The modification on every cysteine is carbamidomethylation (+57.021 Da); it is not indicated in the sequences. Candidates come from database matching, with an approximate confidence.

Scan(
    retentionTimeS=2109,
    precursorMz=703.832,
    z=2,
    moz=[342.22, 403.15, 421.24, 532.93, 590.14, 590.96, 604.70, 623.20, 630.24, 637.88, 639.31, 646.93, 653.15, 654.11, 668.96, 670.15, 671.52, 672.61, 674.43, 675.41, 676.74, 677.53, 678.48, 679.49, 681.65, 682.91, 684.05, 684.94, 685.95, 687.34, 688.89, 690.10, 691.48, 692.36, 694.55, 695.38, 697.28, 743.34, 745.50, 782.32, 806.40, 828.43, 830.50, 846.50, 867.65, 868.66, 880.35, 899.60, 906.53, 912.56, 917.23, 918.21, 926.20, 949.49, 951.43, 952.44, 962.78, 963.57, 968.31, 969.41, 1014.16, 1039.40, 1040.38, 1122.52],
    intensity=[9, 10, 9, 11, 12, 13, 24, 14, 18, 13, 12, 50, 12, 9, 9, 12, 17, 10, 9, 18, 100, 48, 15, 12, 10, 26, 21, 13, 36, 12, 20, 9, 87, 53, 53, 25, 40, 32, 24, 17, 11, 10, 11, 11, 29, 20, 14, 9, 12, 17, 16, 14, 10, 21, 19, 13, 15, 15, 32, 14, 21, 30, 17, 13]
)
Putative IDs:
1) NPGVAWEYSMPR (near certain, 99%)
PTMs: none
Calculated monoisotopic mass: 1405.6449 Da
Bonds covered: 7 of 11
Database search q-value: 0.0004
Observed mass: 1405.649 Da
Stretches of unproven order: P2-V4, M10-R12
Peaks accounted for: 403.15 is y3; 421.24 is b5-H2O; 646.93 is y11++; 653.15 is y5; 694.55 is precursor-H2O++; 782.32 is y6; 917.23 is b8; 968.31 is y7; 969.41 is y7 M+1; 1039.40 is y8; 1040.38 is y8 M+1

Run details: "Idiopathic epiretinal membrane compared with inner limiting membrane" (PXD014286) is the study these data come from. This one is from Homo sapiens. The sample: material: epiretinal membrane; clinical group: idiopathic epiretinal membrane. The digest was prepared with trypsin. Tandem mass spectra were obtained on Orbitrap Fusion by means of CID fragmentation. Fragment tolerance: 0.5 m/z.